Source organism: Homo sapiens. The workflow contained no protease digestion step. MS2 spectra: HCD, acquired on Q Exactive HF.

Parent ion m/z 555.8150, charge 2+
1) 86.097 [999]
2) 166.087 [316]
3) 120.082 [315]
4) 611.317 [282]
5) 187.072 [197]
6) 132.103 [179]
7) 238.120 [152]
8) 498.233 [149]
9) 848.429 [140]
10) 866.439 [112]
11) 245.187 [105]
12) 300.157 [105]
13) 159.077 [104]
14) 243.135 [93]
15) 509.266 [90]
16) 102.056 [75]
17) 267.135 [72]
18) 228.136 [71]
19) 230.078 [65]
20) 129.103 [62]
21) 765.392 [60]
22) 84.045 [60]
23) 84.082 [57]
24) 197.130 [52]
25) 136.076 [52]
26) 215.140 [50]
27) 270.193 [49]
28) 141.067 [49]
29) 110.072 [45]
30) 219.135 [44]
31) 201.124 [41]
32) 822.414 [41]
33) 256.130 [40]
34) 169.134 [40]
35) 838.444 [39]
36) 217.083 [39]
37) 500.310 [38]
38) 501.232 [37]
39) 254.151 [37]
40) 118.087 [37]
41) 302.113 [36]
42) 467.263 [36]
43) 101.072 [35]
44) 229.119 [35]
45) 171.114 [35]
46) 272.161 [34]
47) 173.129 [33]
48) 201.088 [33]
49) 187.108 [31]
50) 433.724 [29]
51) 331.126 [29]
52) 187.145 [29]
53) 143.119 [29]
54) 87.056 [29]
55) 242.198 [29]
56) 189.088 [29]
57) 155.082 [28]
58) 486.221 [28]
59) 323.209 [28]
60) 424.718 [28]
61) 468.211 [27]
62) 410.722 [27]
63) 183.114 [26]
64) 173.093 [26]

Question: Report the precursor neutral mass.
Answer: 1109.615 Da, the result of (m/z minus 1.00728) times 2.

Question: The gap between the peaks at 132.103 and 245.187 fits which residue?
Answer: Spacing 113.084 -> leucine or isoleucine (L/I), residue mass 113.084.

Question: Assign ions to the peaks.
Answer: y1 132.103 | y2 245.187 | y5 500.310 | b4 498.233 | b5 611.317 | b7 765.392 | b8 866.439 | b8++ 433.724 | b8-H2O 848.429 | b8-H2O++ 424.718 | a8 838.444 | internal PGT-H2O 238.120 | internal GTL-H2O 254.151 | internal PGT 256.130 | internal GTL 272.161 | Imm-E-H2O 84.045 | Imm-L/I 86.097 | Imm-E 102.056

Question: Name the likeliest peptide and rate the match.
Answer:
1. REPDLPGTLL [secure]

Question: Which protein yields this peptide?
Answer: GDP-D-glucose phosphorylase 1 (GDPGP1, Q6ZNW5), residues 140 to 149.

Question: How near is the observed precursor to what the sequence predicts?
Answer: The deviation from the calculated m/z of 555.8113 is +6.6 ppm.

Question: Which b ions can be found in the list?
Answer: b4, b5, b7 and b8.

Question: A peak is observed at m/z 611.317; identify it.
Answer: mz=611.317; ion=b5; description=the first 5 residues (REPDL), charge 1+